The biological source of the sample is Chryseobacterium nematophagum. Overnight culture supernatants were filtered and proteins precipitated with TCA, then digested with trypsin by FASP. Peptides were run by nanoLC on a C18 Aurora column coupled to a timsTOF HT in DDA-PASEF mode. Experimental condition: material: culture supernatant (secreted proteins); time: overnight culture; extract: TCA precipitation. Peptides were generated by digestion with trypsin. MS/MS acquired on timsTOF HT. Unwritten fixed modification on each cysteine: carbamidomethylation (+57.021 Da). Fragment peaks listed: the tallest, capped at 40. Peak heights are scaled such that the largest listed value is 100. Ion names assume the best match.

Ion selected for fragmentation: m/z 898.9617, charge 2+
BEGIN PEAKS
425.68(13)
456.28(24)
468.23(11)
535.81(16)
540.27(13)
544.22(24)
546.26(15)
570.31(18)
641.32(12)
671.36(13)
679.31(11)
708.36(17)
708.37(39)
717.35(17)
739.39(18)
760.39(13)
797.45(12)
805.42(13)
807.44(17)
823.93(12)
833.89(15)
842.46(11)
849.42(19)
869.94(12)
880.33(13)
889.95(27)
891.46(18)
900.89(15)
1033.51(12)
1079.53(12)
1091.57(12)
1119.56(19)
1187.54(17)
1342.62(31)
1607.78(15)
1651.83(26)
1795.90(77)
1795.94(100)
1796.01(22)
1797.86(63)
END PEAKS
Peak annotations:
570.31,b5
671.36,b6
708.37,y5
807.44,y6
833.89,y14-17^2
889.95,precursor-18^2
1342.62,y11
Proposed peptide: IIDLDTGDFVQIEYR 0.90
Modified residues: none; Formula: C81H125N19O27; Theoretical neutral mass: 1795.8992 Da; Error: +5.3 ppm; Intensity explained: 18%; Bond coverage: 5 of 14; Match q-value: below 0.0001; Order not shown by the fragments: I1-L4, G7-F9, Q11-R15